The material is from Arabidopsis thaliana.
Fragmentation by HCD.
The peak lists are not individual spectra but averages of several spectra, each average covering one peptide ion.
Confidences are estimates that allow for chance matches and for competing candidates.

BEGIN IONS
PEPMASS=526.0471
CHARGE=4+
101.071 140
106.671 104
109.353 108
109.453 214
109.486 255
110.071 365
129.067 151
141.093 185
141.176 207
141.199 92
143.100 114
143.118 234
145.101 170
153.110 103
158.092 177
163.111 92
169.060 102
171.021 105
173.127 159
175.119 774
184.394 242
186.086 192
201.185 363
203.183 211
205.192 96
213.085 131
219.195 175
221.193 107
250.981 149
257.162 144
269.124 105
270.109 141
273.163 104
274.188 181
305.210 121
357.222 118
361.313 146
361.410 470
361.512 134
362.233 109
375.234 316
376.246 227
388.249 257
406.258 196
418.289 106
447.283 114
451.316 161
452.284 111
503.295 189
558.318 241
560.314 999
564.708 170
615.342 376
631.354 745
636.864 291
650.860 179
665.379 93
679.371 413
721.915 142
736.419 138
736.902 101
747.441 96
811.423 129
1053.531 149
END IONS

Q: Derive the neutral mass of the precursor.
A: From (m/z − 1.00728) × 4 we get 2100.159 Da.

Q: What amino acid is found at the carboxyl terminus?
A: R (arginine).

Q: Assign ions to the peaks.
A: 101.071 immonium Q, 158.092 y(1)-NH3, 175.119 y(1), 186.086 internal GGA, 257.162 y(2)-NH3, 270.109 internal PDG, 274.188 y(2), 305.210 cleaved tag, 357.222 y(3)-H2O, 375.234 y(3), 406.258 b(1), 452.284 b(5) 2+, 503.295 y(4), 558.318 b(7) 2+, 560.314 y(5), 615.342 b(9) 2+, 631.354 y(6), 650.860 b(10) 2+, 679.371 b(11) 2+

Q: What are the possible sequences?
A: [+304.2054]-TILDRPDGGAGLAGQTVR, 99%

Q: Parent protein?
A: Asparagine--tRNA ligase, cytoplasmic 1 (SYNC1, Q9SW96), residues 37 to 54.

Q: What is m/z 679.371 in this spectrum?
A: The ion b(11) 2+ gives the peak at m/z 679.371; it corresponds to the first 11 residues (TILDRPDGGAG), charge 2+.

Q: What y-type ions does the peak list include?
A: y1, y2, y3, y4, y5 and y6.

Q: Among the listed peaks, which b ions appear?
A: b1, b5, b7, b9, b10 and b11.